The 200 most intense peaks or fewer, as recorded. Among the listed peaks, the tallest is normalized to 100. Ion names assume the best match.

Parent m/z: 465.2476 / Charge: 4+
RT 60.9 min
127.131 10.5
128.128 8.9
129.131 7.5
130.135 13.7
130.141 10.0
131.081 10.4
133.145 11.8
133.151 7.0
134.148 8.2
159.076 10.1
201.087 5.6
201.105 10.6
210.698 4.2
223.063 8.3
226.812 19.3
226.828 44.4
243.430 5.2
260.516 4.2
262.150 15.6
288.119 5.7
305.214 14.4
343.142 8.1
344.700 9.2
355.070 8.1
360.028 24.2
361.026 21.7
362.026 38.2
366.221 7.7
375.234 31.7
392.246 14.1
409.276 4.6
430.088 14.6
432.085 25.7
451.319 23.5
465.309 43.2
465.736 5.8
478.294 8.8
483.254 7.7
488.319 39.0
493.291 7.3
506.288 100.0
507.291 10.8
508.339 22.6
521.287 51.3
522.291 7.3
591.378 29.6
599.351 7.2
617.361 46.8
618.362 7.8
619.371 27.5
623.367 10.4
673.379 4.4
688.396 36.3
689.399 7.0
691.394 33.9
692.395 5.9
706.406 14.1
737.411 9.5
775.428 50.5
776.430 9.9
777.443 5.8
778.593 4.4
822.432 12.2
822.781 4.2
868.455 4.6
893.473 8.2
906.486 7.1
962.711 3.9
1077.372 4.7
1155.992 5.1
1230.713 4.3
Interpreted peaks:
451.319,y1 +K(+304.21)
508.339,y2 +G
623.367,y3 +D
737.411,y4 +N
868.455,y5 +M
483.254,y6++ +P
392.246,b1 +(+304.21)-S
521.287,b2 +E
691.394,b4 +LG
822.432,b5 +M
893.473,b6 +A
673.379,b4-H2O
493.291,a2
343.142,internal-PMN
305.214,cleaved tag
127.131,reporter
128.128,reporter
129.131,reporter
130.135,reporter
130.141,reporter
133.145,reporter
133.151,reporter
134.148,reporter
522.291,b2 isotope
692.395,b4 isotope
Suggested sequence: (+304.21)-SELGMAPMNDGK(+304.21)
ID confidence: 99%
Modifications: a TMTpro tag on the N-terminus and a TMTpro tag on K12 | Error: -0.5 ppm | Explained intensity: 28% | Bonds covered: 10 of 11 | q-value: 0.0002 | Residues the ladder does not order: L3-G4
Probably co-isolated: (+304.21)-GSGISAEILSR/3 at m/z 465.27, with y2 262.150, y3 375.234, y4 488.319, b3 506.288, y5 617.361, b4 619.371, y6 688.396, b5 706.406, y7 775.428, b6 777.443, b7 906.486

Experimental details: The origin of the sample is Bdellovibrio bacteriovorus HD100. The sample: strain: HD100 and K-12 MG1655; material: cell pellet; genotype: wild type; medium: Ca/HEPES buffer. Protein digestion was performed with trypsin. Acquisition instrument: Orbitrap Fusion Lumos.